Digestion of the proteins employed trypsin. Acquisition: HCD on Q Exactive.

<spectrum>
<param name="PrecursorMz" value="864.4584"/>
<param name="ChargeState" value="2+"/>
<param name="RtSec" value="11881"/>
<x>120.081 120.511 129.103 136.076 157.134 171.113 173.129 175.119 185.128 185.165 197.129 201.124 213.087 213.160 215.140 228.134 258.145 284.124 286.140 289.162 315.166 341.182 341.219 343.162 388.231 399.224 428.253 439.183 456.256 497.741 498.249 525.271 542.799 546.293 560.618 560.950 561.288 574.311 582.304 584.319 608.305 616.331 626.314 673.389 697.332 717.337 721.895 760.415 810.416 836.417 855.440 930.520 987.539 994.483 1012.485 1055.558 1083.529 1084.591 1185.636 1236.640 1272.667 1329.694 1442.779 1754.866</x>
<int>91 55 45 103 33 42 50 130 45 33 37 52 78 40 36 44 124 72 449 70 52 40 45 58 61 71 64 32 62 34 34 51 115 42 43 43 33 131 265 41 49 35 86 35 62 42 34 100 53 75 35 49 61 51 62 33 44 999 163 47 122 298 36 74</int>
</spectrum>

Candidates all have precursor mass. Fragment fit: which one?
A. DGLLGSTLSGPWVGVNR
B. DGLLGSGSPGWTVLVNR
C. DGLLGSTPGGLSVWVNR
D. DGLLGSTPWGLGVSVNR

C

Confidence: almost certain, 99%
Assignments: 175.119 y1 | 289.162 y2 | 388.231 y3 | 574.311 y4 | 760.415 y6 | 930.520 y8 | 987.539 y9 | 1084.591 y10 | 542.799 y10++ | 1185.636 y11 | 1272.667 y12 | 1329.694 y13 | 1442.779 y14 | 721.895 y14++ | 286.140 b3 | 399.224 b4 | 584.319 y11-H2O++ | 525.271 b6-H2O | 626.314 b7-H2O | 258.145 a3 | 171.113 internal-GL | 173.129 internal-LS-CO | 201.124 internal-LS | 228.134 internal-GGL | 315.166 internal-GGLS | 341.219 internal-GLLG | 343.162 internal-GSTP